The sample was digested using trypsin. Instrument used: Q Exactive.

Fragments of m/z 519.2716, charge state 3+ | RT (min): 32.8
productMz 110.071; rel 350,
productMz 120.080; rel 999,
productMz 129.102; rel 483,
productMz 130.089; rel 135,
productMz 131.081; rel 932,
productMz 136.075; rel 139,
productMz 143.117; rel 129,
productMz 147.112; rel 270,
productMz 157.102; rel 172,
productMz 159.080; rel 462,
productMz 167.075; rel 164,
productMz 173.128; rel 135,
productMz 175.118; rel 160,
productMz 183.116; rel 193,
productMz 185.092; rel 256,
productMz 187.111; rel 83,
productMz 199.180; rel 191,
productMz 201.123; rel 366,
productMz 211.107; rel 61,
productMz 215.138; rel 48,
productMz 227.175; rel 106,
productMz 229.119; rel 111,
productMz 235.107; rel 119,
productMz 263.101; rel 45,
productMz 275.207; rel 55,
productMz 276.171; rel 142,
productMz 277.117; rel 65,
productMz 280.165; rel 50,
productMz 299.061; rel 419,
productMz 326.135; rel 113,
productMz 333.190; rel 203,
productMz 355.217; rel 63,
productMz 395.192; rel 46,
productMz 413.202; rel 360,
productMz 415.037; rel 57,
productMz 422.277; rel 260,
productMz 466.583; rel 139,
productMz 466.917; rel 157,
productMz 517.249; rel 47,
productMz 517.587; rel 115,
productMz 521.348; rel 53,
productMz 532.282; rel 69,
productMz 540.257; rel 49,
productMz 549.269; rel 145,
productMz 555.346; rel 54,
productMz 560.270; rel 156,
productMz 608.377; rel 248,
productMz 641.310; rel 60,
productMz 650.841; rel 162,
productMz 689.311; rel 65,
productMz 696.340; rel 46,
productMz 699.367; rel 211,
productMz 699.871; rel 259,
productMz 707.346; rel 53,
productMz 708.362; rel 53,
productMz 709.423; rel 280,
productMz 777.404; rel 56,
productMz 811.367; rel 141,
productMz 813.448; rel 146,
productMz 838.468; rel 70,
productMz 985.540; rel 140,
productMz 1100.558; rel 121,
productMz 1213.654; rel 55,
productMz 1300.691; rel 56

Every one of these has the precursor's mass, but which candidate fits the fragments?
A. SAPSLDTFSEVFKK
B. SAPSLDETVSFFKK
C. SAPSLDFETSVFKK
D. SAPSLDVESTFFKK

C: SAPSLDFETSVFKK. Matched fragment ions of the b and y series: 10 for A, 9 for B, 14 for C and 9 for D.

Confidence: secure
Assigned peaks:
* 120.080 = imm. F
* 129.102 = y1-H2O
* 131.081 = a2
* 147.112 = y1
* 275.207 = y2
* 355.217 = y6++
* 413.202 = int PSLD
* 422.277 = y3
* 466.583 = y12+++
* 466.917 = y12+++ 13C
* 521.348 = y4
* 560.270 = int PSLDF
* 608.377 = y5
* 650.841 = y11++
* 689.311 = int PSLDFE
* 696.340 = b13-H2O++
* 699.367 = y12++
* 699.871 = y12++ 13C
* 709.423 = y6
* 838.468 = y7
* 985.540 = y8
* 1100.558 = y9
* 1213.654 = y10
* 1300.691 = y11